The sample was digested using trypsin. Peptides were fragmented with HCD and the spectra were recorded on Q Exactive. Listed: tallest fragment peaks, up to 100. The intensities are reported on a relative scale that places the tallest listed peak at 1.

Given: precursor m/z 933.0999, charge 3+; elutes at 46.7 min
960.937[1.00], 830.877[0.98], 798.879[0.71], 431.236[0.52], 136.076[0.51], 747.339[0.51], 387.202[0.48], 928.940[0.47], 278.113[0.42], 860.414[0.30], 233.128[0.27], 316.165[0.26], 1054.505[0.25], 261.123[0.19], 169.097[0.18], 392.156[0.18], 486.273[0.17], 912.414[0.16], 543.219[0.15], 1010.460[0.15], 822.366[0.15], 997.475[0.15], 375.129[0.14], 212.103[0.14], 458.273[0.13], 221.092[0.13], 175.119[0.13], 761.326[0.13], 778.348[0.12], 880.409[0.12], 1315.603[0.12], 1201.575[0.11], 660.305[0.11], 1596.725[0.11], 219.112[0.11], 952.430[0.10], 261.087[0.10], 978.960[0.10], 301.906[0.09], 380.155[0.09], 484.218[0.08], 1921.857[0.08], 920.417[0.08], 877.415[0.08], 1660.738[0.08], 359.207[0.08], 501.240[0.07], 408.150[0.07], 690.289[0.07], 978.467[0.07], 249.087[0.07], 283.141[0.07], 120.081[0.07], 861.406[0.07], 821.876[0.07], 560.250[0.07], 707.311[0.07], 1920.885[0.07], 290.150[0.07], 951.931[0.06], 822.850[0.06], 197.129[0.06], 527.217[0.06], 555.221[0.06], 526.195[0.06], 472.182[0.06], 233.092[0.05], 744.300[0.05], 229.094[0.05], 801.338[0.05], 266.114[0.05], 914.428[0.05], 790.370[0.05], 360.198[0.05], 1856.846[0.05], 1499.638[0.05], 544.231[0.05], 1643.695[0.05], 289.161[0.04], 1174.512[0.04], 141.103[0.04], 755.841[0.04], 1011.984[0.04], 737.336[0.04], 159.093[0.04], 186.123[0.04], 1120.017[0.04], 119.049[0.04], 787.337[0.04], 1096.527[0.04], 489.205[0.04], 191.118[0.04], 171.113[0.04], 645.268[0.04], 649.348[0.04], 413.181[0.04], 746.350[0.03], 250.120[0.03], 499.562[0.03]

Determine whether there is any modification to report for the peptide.
Yes, this peptide has oxidation on M13.

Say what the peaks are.
960.937 y18^2+, 830.877 y16^2+, 798.879 y16-CH4SO^2+, 431.236 y4, 136.076 Y immonium, 747.339 y8, 387.202 internal PAFA, 928.940 y18-CH4SO^2+, 278.113 b2, 860.414 y9, 233.128 internal PY-CO, 316.165 internal PAF, 1054.505 y11, 261.123 internal PY, 169.097 internal PA, 392.156 b3, 486.273 internal PAFAV, 912.414 y17^2+, 543.219 b5-NH3, 1010.460 y19^2+, 822.366 y16-NH3^2+, 997.475 y10, 375.129 b3-NH3, 212.103 internal NP, 175.119 y1, 761.326 b7-NH3, 778.348 b7, 880.409 y17-CH4SO^2+, 1315.603 y13, 1201.575 y12, 660.305 y7, 1596.725 b14, 219.112 internal AF, 952.430 y18-NH3^2+, 261.087 b2-NH3, 877.415 b8, 1660.738 y16, 690.289 b6-NH3, 978.467 y19-CH4SO^2+, 283.141 internal NPA, 120.081 F immonium, 821.876 y16-H2O^2+, 560.250 b5, 707.311 b6, 1920.885 y18, 290.150 internal AFA, 951.931 y18-H2O^2+, 197.129 internal VP, 472.182 b4-NH3, 229.094 internal NN, 360.198 y3, 1643.695 y16-NH3, 289.161 y2, 141.103 internal PA-CO, 489.205 b4, 191.118 internal AF-CO, 171.113 internal AV, 250.120 a2

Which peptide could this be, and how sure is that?
#1 YNNPAFAVPYPTM[Oxidation]NFGHISGGDAANR - 99%

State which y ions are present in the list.
y1, y2, y3, y4, y7, y8, y9, y10, y11, y12, y13, y16, y17, y18 and y19.